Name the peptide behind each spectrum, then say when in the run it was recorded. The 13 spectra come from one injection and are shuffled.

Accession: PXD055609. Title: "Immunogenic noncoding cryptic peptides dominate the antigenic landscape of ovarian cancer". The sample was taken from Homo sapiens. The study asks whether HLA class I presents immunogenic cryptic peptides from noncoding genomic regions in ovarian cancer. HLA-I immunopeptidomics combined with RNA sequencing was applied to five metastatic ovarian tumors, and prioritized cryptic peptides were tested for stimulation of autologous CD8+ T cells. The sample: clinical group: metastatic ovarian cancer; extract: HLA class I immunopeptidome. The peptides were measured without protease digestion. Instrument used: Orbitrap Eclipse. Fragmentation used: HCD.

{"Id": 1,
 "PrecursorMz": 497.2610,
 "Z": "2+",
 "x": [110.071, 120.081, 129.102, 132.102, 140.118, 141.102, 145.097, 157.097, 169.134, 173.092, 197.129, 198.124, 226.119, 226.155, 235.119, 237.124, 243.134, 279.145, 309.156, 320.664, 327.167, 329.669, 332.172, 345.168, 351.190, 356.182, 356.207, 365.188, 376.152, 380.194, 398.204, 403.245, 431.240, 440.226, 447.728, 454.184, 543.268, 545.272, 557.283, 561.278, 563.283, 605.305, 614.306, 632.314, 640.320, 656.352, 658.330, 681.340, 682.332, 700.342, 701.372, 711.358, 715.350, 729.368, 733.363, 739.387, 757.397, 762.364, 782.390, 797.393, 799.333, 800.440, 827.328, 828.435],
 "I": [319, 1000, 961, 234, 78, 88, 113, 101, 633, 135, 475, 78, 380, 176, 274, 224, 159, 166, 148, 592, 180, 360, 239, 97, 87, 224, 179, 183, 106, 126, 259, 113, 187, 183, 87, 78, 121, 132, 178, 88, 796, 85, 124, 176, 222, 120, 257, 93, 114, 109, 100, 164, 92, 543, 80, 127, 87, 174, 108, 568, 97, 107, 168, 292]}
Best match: VPPHPQTAF (very strong)
Assigned peaks: 237.124 -> y2, 563.283 -> y5, 700.342 -> y6, 797.393 -> y7, 447.728 -> y8++, 197.129 -> b2, 431.240 -> b4, 656.352 -> b6, 757.397 -> b7, 828.435 -> b8, 545.272 -> y5-H2O, 682.332 -> y6-H2O, 739.387 -> b7-H2O, 169.134 -> a2, 403.245 -> a4, 800.440 -> a8, 309.156 -> int PQT-H2O, 327.167 -> int PQT, 332.172 -> int PPH, 398.204 -> int PQTA, 557.283 -> int PPHPQ, 561.278 -> int PHPQT, 632.314 -> int PHPQTA, 658.330 -> int PPHPQT, 110.071 -> immonium H, 120.081 -> immonium F
Recorded at 42.0 min

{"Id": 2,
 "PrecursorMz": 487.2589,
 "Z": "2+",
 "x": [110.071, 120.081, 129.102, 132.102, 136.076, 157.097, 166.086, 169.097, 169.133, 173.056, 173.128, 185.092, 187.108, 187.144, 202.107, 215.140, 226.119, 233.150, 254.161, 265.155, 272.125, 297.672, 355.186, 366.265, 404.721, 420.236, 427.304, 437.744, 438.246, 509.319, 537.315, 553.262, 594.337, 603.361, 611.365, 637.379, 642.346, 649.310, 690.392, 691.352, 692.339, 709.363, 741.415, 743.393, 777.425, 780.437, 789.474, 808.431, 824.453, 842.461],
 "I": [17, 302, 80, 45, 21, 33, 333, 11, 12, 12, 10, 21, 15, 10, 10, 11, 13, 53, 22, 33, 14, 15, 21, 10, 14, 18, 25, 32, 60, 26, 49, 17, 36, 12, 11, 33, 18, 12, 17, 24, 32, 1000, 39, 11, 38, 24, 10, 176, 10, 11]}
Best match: RPPSVGDVF (very strong)
Assigned peaks: 166.086 -> y1, 265.155 -> y2, 254.161 -> b2, 438.246 -> b4, 537.315 -> b5, 594.337 -> b6, 297.672 -> b6++, 709.363 -> b7, 355.186 -> b7++, 808.431 -> b8, 404.721 -> b8++, 420.236 -> b4-H2O, 691.352 -> b7-H2O, 692.339 -> b7-NH3, 509.319 -> a5, 780.437 -> a8, 129.102 -> int VG-CO, 157.097 -> int VG, 169.097 -> int SV-H2O, 173.056 -> int GD, 185.092 -> int PS, 187.108 -> int SV, 272.125 -> int VGD, 553.262 -> int PPSVGD, 120.081 -> immonium F
Recorded at 59.9 min

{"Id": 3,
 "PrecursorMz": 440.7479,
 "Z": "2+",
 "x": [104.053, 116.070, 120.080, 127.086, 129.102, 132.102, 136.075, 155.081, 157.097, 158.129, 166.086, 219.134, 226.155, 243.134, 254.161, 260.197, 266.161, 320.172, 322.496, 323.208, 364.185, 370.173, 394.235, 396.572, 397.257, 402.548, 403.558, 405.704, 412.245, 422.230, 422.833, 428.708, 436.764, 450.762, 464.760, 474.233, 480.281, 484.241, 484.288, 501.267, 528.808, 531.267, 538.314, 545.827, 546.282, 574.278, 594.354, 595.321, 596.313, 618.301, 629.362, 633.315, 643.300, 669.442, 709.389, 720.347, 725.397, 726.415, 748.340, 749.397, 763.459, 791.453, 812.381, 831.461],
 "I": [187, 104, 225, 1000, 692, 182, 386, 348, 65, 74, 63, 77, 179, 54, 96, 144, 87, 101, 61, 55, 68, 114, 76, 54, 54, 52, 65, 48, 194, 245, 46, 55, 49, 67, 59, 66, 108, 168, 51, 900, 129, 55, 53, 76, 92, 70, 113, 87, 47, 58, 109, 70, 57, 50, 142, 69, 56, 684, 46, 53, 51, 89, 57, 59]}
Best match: GPPKPGSQL (very strong)
Assigned peaks: 132.102 -> y1, 501.267 -> y5, 629.362 -> y6, 726.415 -> y7, 412.245 -> y8++, 155.081 -> b2, 749.397 -> b8, 243.134 -> y2-NH3, 484.241 -> y5-NH3, 709.389 -> y7-NH3, 127.086 -> a2, 226.155 -> int PK, 323.208 -> int PPK, 370.173 -> int PGSQ, 595.321 -> int PKPGSQ
Recorded at 28.2 min

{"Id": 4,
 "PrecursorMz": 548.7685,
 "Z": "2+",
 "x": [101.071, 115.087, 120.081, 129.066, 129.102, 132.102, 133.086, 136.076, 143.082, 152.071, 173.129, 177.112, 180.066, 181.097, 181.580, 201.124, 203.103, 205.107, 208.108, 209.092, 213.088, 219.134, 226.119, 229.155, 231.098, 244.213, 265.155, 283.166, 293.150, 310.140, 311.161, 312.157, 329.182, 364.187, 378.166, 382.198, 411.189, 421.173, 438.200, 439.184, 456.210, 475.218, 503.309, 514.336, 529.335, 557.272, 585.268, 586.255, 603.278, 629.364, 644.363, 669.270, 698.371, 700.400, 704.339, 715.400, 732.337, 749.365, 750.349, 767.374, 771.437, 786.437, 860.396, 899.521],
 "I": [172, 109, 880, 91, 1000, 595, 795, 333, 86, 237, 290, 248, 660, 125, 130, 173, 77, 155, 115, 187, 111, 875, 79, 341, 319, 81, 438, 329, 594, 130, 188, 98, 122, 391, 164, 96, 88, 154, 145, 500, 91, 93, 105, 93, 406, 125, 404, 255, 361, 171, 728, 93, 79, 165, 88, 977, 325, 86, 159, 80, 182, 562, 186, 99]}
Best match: QPTEFFQSL (very strong)
Assigned peaks: 132.102 -> y1, 219.134 -> y2, 226.119 -> b2, 456.210 -> b4, 603.278 -> b5, 750.349 -> b6, 201.124 -> y2-H2O, 329.182 -> y3-H2O, 208.108 -> b2-H2O, 209.092 -> b2-NH3, 310.140 -> b3-NH3, 438.200 -> b4-H2O, 439.184 -> b4-NH3, 585.268 -> b5-H2O, 586.255 -> b5-NH3, 732.337 -> b6-H2O, 860.396 -> b7-H2O, 101.071 -> a1, 378.166 -> int TEF, 475.218 -> int PTEF, 120.081 -> immonium F
Recorded at 95.3 min

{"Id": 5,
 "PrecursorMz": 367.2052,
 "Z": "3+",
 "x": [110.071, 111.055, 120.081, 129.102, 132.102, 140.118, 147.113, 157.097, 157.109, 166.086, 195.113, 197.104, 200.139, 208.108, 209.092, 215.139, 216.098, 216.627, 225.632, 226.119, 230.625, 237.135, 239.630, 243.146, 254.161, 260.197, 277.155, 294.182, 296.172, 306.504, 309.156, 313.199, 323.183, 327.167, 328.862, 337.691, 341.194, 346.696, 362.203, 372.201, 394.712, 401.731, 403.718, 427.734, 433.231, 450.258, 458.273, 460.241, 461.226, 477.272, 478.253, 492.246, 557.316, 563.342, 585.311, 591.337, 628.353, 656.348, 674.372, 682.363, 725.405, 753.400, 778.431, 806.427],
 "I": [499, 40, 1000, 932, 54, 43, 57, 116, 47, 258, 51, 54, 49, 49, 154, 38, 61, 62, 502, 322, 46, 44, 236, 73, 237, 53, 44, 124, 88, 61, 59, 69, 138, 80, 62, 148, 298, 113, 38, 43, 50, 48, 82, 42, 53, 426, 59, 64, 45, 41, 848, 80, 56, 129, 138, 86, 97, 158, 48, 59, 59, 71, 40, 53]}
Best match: RPSHLTNKF (very strong)
Assigned peaks: 166.086 -> y1, 294.182 -> y2, 254.161 -> b2, 341.194 -> b3, 478.253 -> b4, 239.630 -> b4++, 591.337 -> b5, 296.172 -> b5++, 346.696 -> b6++, 806.427 -> b7, 403.718 -> b7++, 277.155 -> y2-NH3, 492.246 -> y4-NH3, 237.135 -> b2-NH3, 323.183 -> b3-H2O, 460.241 -> b4-H2O, 461.226 -> b4-NH3, 230.625 -> b4-H2O++, 674.372 -> b6-H2O, 337.691 -> b6-H2O++, 394.712 -> b7-H2O++, 313.199 -> a3, 450.258 -> a4, 563.342 -> a5, 778.431 -> a7, 215.139 -> int LT, 216.098 -> int TN, 243.146 -> int NK, 110.071 -> immonium H, 120.081 -> immonium F
Recorded at 21.3 min

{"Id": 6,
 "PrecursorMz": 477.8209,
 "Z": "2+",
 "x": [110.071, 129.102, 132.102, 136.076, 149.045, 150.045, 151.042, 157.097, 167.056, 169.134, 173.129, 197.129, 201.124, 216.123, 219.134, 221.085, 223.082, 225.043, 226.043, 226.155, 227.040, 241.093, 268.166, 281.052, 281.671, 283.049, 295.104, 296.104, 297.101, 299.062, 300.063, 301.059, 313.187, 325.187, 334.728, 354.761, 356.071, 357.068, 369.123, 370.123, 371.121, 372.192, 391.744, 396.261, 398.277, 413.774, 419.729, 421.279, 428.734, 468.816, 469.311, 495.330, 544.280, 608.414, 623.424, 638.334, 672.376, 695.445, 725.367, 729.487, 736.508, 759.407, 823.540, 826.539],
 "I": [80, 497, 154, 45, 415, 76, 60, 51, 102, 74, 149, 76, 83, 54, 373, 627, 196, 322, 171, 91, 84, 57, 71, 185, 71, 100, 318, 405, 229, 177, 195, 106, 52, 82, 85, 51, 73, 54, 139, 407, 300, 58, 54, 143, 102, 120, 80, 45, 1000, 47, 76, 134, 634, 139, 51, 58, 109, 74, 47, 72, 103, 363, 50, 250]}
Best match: KPGLKVLSI (very strong)
Assigned peaks: 132.102 -> y1, 219.134 -> y2, 729.487 -> y7, 826.539 -> y8, 413.774 -> y8++, 226.155 -> b2, 396.261 -> b4, 623.424 -> b6, 736.508 -> b7, 823.540 -> b8, 201.124 -> y2-H2O, 468.816 -> parent-H2O++, 469.311 -> parent-NH3++
Recorded at 51.3 min

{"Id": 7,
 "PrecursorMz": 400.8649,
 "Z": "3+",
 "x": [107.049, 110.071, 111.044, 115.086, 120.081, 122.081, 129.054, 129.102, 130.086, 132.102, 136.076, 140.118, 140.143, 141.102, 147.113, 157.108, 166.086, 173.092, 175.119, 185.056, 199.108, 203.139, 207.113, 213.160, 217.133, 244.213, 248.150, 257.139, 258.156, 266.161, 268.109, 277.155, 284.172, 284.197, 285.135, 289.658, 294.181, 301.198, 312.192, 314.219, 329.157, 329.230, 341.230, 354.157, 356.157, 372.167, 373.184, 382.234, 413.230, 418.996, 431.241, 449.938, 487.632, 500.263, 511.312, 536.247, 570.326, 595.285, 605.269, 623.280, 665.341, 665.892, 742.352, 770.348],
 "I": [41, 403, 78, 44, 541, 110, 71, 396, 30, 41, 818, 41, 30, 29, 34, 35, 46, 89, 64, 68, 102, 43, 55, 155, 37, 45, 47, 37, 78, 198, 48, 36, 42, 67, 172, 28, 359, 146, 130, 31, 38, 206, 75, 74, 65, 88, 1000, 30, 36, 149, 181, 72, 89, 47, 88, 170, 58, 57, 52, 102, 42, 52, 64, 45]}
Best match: RTDYSFHKF (very strong)
Assigned peaks: 166.086 -> y1, 294.181 -> y2, 431.241 -> y3, 289.658 -> y4++, 665.341 -> y5, 258.156 -> b2, 373.184 -> b3, 536.247 -> b4, 623.280 -> b5, 770.348 -> b6, 277.155 -> y2-NH3, 413.230 -> y3-H2O, 356.157 -> b3-NH3, 605.269 -> b5-H2O, 595.285 -> a5, 742.352 -> a6, 257.139 -> int FH-CO, 266.161 -> int HK, 285.135 -> int FH, 354.157 -> int SFH-H2O, 372.167 -> int SFH, 500.263 -> int SFHK, 110.071 -> immonium H, 120.081 -> immonium F, 136.076 -> immonium Y
Recorded at 33.2 min

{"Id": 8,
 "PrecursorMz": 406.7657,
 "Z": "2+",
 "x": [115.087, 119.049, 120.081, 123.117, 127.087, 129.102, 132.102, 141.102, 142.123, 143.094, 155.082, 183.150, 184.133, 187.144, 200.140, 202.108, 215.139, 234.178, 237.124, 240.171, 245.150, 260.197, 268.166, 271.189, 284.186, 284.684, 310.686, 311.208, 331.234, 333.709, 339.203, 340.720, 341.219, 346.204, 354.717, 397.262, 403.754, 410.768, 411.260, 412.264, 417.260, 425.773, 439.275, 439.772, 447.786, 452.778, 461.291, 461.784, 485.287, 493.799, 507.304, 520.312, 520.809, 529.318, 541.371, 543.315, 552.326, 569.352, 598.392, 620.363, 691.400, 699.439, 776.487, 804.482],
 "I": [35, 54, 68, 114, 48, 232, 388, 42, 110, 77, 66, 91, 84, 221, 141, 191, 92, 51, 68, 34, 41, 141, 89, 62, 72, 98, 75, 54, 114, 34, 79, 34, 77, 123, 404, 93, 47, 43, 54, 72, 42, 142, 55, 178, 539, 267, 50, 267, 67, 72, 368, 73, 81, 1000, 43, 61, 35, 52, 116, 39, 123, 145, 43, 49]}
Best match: ITGPIAKL (very strong)
Assigned peaks: 132.102 -> y1, 260.197 -> y2, 331.234 -> y3, 541.371 -> y5, 271.189 -> y5++, 598.392 -> y6, 699.439 -> y7, 215.139 -> b2, 341.219 -> b7++, 187.144 -> a2
Recorded at 53.4 min

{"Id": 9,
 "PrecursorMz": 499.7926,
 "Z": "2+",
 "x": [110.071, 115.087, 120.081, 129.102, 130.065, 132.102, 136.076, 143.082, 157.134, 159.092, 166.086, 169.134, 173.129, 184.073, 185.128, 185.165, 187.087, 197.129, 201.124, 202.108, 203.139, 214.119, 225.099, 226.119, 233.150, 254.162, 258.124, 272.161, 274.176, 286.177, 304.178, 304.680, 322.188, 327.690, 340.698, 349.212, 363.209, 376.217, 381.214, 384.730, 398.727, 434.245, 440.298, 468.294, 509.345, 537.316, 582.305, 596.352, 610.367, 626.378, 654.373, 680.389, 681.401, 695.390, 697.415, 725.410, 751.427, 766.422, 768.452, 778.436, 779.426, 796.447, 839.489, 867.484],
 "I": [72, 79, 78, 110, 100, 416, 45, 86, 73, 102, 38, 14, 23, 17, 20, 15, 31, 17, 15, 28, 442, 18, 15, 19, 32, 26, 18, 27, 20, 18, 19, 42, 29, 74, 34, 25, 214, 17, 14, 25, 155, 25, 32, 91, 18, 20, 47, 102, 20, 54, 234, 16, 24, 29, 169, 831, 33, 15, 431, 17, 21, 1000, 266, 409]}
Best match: RPTLWAAAL (very strong)
Assigned peaks: 132.102 -> y1, 203.139 -> y2, 274.176 -> y3, 254.162 -> b2, 468.294 -> b4, 654.373 -> b5, 327.690 -> b5++, 725.410 -> b6, 363.209 -> b6++, 796.447 -> b7, 398.727 -> b7++, 867.484 -> b8, 434.245 -> b8++, 185.128 -> y2-H2O, 778.436 -> b7-H2O, 779.426 -> b7-NH3, 440.298 -> a4, 626.378 -> a5, 697.415 -> a6, 768.452 -> a7, 839.489 -> a8, 115.087 -> int AA-CO, 143.082 -> int AA, 214.119 -> int AAA, 258.124 -> int WA, 159.092 -> immonium W
Recorded at 76.8 min

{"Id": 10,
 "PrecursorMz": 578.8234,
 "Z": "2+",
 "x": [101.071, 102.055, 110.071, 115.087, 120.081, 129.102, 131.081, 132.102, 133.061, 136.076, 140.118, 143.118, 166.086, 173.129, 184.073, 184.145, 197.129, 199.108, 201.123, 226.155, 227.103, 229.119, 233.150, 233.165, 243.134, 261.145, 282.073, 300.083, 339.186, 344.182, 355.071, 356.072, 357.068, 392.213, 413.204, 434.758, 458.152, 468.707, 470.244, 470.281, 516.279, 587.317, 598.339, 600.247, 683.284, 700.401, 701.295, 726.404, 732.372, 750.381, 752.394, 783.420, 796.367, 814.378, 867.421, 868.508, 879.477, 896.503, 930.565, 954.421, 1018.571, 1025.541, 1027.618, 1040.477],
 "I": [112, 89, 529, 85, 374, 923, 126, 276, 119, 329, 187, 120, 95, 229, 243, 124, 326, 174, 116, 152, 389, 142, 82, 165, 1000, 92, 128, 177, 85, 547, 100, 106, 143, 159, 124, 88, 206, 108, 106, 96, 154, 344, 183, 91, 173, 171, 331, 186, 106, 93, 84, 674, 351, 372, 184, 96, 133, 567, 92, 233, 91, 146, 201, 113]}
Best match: KPMLQQGIEL (very strong)
Assigned peaks: 132.102 -> y1, 261.145 -> y2, 226.155 -> b2, 470.281 -> b4, 598.339 -> b5, 726.404 -> b6, 783.420 -> b7, 392.213 -> b7++, 896.503 -> b8, 1025.541 -> b9, 243.134 -> y2-H2O, 339.186 -> b3-H2O, 879.477 -> b8-NH3, 868.508 -> a8, 470.244 -> int PMLQ, 101.071 -> immonium Q, 102.055 -> immonium E
Recorded at 65.9 min

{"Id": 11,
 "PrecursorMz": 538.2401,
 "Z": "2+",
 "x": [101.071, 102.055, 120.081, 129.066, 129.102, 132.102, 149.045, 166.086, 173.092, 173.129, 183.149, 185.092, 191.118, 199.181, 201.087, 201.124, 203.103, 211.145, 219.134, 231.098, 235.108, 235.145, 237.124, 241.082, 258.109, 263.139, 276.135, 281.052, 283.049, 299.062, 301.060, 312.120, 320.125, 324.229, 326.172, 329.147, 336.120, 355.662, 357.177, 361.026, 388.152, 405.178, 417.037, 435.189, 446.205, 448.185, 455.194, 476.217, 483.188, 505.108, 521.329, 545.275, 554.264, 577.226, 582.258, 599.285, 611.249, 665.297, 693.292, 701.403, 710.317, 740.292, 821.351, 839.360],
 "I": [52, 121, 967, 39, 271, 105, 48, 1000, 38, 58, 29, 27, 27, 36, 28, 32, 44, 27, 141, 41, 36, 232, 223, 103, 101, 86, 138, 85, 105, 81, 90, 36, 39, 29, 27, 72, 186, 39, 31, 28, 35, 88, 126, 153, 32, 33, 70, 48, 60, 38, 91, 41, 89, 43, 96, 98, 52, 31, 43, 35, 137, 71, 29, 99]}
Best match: VYGDFQEAF (very strong)
Assigned peaks: 166.086 -> y1, 237.124 -> y2, 263.139 -> b2, 435.189 -> b4, 582.258 -> b5, 710.317 -> b6, 839.360 -> b7, 476.217 -> y4-H2O, 693.292 -> b6-NH3, 821.351 -> b7-H2O, 235.145 -> a2, 554.264 -> a5, 173.092 -> int EA-CO, 201.087 -> int EA, 258.109 -> int QE, 276.135 -> int FQ, 320.125 -> int GDF, 329.147 -> int QEA, 336.120 -> int YGD, 405.178 -> int FQE, 448.185 -> int GDFQ, 483.188 -> int YGDF, 101.071 -> immonium Q, 102.055 -> immonium E, 120.081 -> immonium F
Recorded at 88.5 min

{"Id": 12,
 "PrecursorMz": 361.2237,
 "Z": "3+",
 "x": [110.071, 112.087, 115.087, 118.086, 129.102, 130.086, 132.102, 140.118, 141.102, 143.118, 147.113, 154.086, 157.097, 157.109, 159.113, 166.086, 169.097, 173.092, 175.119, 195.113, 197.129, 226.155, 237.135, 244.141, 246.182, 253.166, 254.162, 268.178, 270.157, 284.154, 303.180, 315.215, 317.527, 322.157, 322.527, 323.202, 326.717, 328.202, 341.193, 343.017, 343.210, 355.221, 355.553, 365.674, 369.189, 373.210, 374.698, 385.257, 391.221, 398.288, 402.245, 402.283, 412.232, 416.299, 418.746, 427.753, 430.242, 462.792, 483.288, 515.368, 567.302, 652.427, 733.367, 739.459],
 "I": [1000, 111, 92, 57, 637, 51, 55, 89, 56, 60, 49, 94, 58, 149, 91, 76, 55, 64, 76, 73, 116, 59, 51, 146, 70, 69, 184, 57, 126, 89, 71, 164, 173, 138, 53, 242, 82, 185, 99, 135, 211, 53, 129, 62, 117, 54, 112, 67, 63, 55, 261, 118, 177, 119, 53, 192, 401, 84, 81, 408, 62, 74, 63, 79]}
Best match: RSVSHLRKV (very strong)
Assigned peaks: 118.086 -> y1, 246.182 -> y2, 402.283 -> y3, 515.368 -> y4, 652.427 -> y5, 326.717 -> y5++, 739.459 -> y6, 244.141 -> b2, 343.210 -> b3, 430.242 -> b4, 567.302 -> b5, 284.154 -> b5++, 418.746 -> b7++, 385.257 -> y3-NH3, 412.232 -> b4-H2O, 315.215 -> a3, 402.245 -> a4, 355.221 -> parent-H2O+++, 355.553 -> parent-NH3+++, 398.288 -> int LRK, 110.071 -> immonium H, 112.087 -> immonium R-NH3
Recorded at 14.7 min

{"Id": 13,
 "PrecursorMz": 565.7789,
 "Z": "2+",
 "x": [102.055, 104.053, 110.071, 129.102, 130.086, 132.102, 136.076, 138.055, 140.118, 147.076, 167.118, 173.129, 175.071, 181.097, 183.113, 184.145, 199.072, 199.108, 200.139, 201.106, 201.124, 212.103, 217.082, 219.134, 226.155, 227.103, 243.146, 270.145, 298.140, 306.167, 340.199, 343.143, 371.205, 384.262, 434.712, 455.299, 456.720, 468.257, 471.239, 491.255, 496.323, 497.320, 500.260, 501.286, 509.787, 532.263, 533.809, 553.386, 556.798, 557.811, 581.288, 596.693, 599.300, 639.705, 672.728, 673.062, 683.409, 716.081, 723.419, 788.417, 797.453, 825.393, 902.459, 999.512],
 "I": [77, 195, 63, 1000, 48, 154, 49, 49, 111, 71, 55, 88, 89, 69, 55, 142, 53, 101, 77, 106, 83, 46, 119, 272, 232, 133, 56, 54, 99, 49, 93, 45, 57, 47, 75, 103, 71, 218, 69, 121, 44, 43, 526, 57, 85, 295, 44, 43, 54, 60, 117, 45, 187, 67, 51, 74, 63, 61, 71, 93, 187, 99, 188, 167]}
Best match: MPNKQPESSL (very strong)
Assigned peaks: 132.102 -> y1, 219.134 -> y2, 306.167 -> y3, 532.263 -> y5, 788.417 -> y7, 902.459 -> y8, 999.512 -> y9, 500.260 -> y9++, 343.143 -> b3, 471.239 -> b4, 599.300 -> b5, 825.393 -> b7, 456.720 -> b8++, 201.124 -> y2-H2O, 491.255 -> y9-H2O++, 581.288 -> b5-H2O, 201.106 -> a2, 340.199 -> int PNK, 371.205 -> int NKQ, 468.257 -> int PNKQ, 102.055 -> immonium E, 104.053 -> immonium M
Recorded at 32.0 min